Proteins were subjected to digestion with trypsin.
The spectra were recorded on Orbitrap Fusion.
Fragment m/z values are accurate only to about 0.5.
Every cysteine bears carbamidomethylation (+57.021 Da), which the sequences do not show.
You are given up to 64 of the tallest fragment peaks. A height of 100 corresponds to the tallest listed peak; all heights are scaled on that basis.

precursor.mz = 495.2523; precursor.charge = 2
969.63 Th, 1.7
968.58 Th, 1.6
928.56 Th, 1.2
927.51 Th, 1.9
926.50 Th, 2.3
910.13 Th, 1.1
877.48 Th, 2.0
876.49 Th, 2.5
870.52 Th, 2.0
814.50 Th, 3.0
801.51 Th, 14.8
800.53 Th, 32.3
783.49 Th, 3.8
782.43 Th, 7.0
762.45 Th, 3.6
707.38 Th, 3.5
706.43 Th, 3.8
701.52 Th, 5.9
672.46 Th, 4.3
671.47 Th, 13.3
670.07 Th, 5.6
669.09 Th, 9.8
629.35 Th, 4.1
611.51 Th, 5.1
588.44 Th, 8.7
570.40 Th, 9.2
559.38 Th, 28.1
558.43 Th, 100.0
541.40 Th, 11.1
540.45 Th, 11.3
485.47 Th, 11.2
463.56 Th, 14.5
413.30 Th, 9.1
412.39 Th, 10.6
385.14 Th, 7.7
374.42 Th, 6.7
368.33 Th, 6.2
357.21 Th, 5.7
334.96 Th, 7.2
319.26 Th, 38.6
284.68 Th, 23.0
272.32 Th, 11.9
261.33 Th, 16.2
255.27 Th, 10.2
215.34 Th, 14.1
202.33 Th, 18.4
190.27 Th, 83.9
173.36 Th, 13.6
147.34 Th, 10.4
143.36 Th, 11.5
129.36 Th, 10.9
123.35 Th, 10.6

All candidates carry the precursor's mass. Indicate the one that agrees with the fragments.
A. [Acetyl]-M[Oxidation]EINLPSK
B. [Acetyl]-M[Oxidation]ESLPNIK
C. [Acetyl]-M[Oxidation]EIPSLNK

C fits best.

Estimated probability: 99%
Peak identities: 147.34 [y1], 261.33 [y2], 374.42 [y3], 558.43 [y5], 671.47 [y6], 800.53 [y7], 190.27 [b1], 319.26 [b2], 129.36 [y1-H2O], 357.21 [y3-NH3], 540.45 [y5-H2O], 782.43 [y7-H2O], 588.44 [a5], 701.52 [a6], 559.38 [y5 isotope], 672.46 [y6 isotope], 801.51 [y7 isotope]